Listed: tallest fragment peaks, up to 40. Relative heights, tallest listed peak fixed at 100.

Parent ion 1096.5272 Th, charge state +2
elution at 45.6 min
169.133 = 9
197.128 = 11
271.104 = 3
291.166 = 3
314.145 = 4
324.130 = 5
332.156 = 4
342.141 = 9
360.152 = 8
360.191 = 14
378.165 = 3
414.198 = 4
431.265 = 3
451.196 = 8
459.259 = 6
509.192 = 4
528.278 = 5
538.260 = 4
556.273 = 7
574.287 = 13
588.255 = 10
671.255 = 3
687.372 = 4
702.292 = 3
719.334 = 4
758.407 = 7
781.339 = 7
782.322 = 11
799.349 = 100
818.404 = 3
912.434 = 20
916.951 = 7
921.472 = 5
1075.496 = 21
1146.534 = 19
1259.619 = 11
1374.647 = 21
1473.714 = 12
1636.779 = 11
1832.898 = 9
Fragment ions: y3+ 291.166 | y4+ 451.196 | y5+ 588.255 | y6+ 702.292 | y7+ 799.349 | y8+ 912.434 | y9+ 1075.496 | y10+ 1146.534 | y11+ 1259.619 | y12+ 1374.647 | y13+ 1473.714 | y14+ 1636.779 | y16+ 1832.898 | y16++ 916.951 | b5+ 360.152 | b7+ 556.273 | b8+ 719.334 | b9+ 818.404 | y7-H2O+ 781.339 | y7-NH3+ 782.322 | b4-H2O+ 271.104 | b5-H2O+ 342.141 | b7-H2O+ 538.260 | a5+ 332.156 | a7+ 528.278 | int. PV-CO 169.133 | int. PV 197.128 | int. PVY 360.191 | int. YVD 378.165 | int. PVYV 459.259 | int. PNHC[+57.0215] 509.192 | int. PVYVD 574.287 | int. PVYVDL 687.372
Interpretation: GSSGAPVYVDLAYIPNHC[+57.0215]SGK, probability 0.99
Modifications: carbamidomethylation on C18 | Molecular formula: C96H146N26O31S | Calculated mass: 2191.0368 Da | Precursor error: +1.4 ppm | Share of listed intensity explained: 93% | Protein match: Microtubule-associated protein 1A (MAP1A, P78559) | Neutral mass: 2191.040 Da | Order not shown by the fragments: G1-A5, P6-V7, S19-K21

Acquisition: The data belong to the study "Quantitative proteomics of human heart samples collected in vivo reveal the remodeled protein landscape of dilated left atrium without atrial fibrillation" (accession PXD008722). In terms of species, the sample is from Homo sapiens. Sample details: material: right atrium biopsy; clinical group: mitral valve regurgitation; fraction: 1. Digestion enzyme: trypsin. Precursors were fragmented using HCD; instrument: Q Exactive.